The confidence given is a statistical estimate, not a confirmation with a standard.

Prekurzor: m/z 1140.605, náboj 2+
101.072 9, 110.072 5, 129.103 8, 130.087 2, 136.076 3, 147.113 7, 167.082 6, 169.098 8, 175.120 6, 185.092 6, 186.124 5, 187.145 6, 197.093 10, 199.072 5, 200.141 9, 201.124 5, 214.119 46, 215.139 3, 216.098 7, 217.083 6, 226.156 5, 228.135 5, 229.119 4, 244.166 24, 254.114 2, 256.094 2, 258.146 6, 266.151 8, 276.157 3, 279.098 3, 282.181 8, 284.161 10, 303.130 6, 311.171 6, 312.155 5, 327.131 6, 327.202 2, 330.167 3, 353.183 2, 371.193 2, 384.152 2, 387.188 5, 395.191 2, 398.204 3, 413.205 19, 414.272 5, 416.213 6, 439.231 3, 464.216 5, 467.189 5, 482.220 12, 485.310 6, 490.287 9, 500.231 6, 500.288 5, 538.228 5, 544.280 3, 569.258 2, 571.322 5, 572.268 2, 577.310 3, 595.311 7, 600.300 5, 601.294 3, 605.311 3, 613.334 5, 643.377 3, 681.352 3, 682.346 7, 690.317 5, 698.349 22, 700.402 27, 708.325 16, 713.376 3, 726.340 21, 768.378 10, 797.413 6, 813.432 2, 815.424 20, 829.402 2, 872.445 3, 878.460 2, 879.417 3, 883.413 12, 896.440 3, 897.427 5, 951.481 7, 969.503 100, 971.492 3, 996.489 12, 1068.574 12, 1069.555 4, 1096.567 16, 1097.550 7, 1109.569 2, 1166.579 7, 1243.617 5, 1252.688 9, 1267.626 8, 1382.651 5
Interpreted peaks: [(147.113, "y1 +K"), (244.166, "y2 +P"), (414.272, "y4 +GL"), (485.310, "y5 +A"), (643.377, "y7 +GT"), (700.402, "y8 +G"), (815.424, "y9 +N[Deamidated]"), (872.445, "y10 +G"), (969.503, "y11 +P"), (1068.574, "y12 +V"), (1252.688, "y14 +IA"), (201.124, "b2 +LS"), (416.213, "b4 +QS"), (600.300, "b6 +PS"), (129.103, "y1-H2O"), (130.087, "y1-NH3"), (226.156, "y2-H2O"), (797.413, "y9-H2O"), (951.481, "y11-H2O"), (311.171, "b3-H2O"), (312.155, "b3-NH3"), (398.204, "b4-H2O"), (681.352, "b7-H2O"), (682.346, "b7-NH3"), (897.427, "b9-H2O"), (216.098, "int. GGT"), (266.151, "int. PSV-H2O"), (284.161, "int. PSV"), (303.130, "int. SQS"), (327.131, "int. PGN[Deamidated]G"), (330.167, "int. ESI"), (371.193, "int. SPSV"), (384.152, "int. PGN[Deamidated]GG"), (413.205, "int. PSVE"), (101.072, "imm. Q")]
Proposed sequence: LSQSPSVESIIAVPGN[Deamidated]GGTAGLPK, almost certain
Explained intensity: 46%
Cleavages seen: 14 of 23
Measured neutral mass: 2279.195 Da
Order not shown by the fragments: L1-S2, Q3-S4, P5-S6, V7-I10, I11-A12, G18-T19, G21-L22

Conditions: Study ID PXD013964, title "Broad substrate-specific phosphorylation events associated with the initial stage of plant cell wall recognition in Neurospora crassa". The sample originates from Neurospora crassa. The sample was digested using trypsin. These spectra were measured on Q Exactive.